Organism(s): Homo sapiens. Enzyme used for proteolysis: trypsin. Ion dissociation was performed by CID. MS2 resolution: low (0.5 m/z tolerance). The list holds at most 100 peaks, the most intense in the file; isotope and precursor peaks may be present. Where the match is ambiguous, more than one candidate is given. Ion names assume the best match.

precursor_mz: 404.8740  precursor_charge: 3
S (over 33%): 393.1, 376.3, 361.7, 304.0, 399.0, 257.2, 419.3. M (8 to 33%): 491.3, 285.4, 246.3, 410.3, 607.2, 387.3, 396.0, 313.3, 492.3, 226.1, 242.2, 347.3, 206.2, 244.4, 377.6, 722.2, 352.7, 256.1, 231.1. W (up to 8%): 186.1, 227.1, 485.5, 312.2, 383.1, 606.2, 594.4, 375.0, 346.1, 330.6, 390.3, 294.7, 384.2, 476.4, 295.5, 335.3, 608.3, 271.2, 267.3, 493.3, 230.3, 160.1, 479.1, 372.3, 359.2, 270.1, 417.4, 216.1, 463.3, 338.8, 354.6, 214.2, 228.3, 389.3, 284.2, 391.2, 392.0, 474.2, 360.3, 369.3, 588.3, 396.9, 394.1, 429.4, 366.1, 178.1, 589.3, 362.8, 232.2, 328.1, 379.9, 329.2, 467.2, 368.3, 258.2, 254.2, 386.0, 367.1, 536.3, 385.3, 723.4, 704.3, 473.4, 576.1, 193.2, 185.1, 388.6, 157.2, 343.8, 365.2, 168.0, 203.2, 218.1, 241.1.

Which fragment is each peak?
376.3 is y1 | 304.0 is b5^2 or y3^2 | 399.0 is p-18^3 | 419.3 is b7^2 | 491.3 is y2 | 246.3 is y2^2 or b4^2 | 410.3 is b7-18^2 | 607.2 is b5 | 226.1 is b2-18 | 244.4 is b2 | 722.2 is b6 | 608.3 is b5 iso1 | 723.4 is b6 iso1

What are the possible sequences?
SRFTDDDK[TMT6plex]
P(correct): 98%